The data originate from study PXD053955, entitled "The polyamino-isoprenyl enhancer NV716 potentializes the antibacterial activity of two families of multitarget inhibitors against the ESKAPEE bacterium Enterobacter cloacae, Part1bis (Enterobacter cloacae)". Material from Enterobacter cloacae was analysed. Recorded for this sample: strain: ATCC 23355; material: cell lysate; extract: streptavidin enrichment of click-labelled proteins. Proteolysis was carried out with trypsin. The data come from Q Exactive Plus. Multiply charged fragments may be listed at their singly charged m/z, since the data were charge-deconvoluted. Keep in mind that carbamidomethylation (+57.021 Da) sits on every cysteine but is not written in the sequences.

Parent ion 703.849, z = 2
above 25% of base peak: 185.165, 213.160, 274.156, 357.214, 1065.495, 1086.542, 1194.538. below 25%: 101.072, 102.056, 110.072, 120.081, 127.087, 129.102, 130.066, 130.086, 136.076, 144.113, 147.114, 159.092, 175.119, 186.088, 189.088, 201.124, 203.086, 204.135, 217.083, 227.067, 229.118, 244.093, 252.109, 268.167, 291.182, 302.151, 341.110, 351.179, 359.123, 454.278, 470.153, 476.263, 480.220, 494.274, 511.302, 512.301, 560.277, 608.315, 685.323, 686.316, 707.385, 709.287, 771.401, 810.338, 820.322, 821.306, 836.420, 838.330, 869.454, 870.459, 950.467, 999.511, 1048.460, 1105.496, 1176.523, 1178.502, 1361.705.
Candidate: LVEDNEVNHPGLA, almost certain, 99%
Modified residues: none | Molecular formula: C60H95N17O22 | Measured neutral mass: 1405.683 Da
Interpreted peaks:
185.165: a2
1194.538: y11
213.160: b2
1065.495: y10
357.214: y4
707.385: y7
608.315: y6
950.467: y9
110.072: immonium H
494.274: y5
1176.523: y11-H2O
102.056: immonium E
836.420: y8
252.109: NH internal
268.167: PGL internal
201.124: VE-CO internal
351.179: VNH internal
480.220: EVNH internal
229.118: VE internal
1048.460: y10-NH3
244.093: NE internal